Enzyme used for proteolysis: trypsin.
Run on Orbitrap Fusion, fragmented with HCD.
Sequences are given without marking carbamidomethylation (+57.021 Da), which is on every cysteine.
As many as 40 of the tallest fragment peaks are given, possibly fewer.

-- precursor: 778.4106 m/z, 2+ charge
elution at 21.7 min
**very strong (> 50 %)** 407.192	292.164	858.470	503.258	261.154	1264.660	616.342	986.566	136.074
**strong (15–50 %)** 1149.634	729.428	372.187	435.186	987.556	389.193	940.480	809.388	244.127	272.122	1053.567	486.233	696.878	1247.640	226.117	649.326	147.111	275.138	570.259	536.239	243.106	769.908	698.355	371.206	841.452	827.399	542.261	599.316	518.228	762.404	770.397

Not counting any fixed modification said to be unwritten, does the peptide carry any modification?
No, none.

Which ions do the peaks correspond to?
y1 +K at 147.111; y2 +N at 261.154; y4 +NQ at 503.258; y5 +L at 616.342; y6 +I at 729.428; y7 +E at 858.470; y8 +K at 986.566; y9 +Y at 1149.634; y10 +D at 1264.660; y11^2 +K at 696.878; b2 +YK at 292.164; b3 +D at 407.192; b4 +Y at 570.259; b5 +K at 698.355; b6 +E at 827.399; b7 +I at 940.480; b8 +L at 1053.567; y2-NH3 at 244.127; y3-H2O at 371.206; y3-NH3 at 372.187; y4-NH3 at 486.233; y5-NH3 at 599.316; y7-NH3 at 841.452; y10-NH3 at 1247.640; b2-NH3 at 275.138; b6-H2O at 809.388; a4 at 542.261; parent-NH3^2 at 769.908; int. DYKE at 536.239; Y immonium at 136.074

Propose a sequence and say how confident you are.
YKDYKEILNQNK, probability 0.99